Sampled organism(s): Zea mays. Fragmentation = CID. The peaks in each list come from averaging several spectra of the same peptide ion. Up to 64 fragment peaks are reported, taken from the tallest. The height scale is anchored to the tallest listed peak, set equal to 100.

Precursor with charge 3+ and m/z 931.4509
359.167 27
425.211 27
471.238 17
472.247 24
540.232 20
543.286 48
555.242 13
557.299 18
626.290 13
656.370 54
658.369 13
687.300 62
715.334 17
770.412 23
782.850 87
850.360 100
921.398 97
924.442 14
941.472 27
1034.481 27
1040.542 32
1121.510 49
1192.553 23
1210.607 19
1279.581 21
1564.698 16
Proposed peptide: VVC[Carbamidomethyl]LAINNGVSTPGMSASLAYFDSYR, firm
Calculated monoisotopic mass: 2791.3309 Da
Intensity explained: 90%
Peak annotations: 359.167: b3 | 425.211: y3 | 472.247: b4 | 540.232: y4 | 543.286: b5 | 656.370: b6 | 687.300: y5 | 770.412: b7 | 782.850: y14++ | 850.360: y6 | 921.398: y7 | 924.442: b9-NH3 | 941.472: b9 | 1034.481: y8 | 1040.542: b10 | 1121.510: y9 | 1192.553: y10 | 1210.607: b12-H2O | 1279.581: y11 | 1564.698: y14